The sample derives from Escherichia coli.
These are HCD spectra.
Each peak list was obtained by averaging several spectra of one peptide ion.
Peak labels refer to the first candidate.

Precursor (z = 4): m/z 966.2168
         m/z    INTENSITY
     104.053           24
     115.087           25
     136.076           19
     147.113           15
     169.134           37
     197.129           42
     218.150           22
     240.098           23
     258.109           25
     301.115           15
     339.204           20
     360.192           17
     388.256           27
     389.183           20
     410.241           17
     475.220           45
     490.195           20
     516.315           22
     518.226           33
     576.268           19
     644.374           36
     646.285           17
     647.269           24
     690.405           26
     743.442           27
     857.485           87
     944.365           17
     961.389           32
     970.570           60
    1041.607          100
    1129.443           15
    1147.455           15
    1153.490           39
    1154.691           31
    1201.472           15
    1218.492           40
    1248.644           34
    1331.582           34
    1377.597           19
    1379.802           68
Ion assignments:
- 147.113: y1
- 218.150: y2
- 388.256: y4
- 516.315: y5
- 644.374: y6
- 743.442: y7
- 857.485: y8
- 970.570: y9
- 1041.607: y10
- 1154.691: y11
- 1379.802: y13
- 690.405: y13²⁺
- 258.109: b2
- 646.285: b5
- 1147.455: b9
- 1218.492: b10
- 1331.582: b11
- 240.098: b2-H2O
- 1129.443: b9-H2O
- 1201.472: b10-NH3
- 169.134: int PV-CO
- 197.129: int PV
- 339.204: int PQI
- 360.192: int PVY
- 389.183: int PQY
- 410.241: int PQIA
- 475.220: int PVYD
- 518.226: int PQYE
- 576.268: int PVYDT
- 647.269: int PQYEE
- 136.076: imm Y
Best candidate: EQPQYEENEAIPVYDTSGPYGDPQIAINVQQGLAK, high, 90%
Formula: C170H257N43O60
Monoisotopic mass: 3860.8381 Da
Matched intensity: 82%
Order not shown by the fragments: E1-Q2, P3-Y5, E6-E9, P12-D22, P23-Q24, G32-L33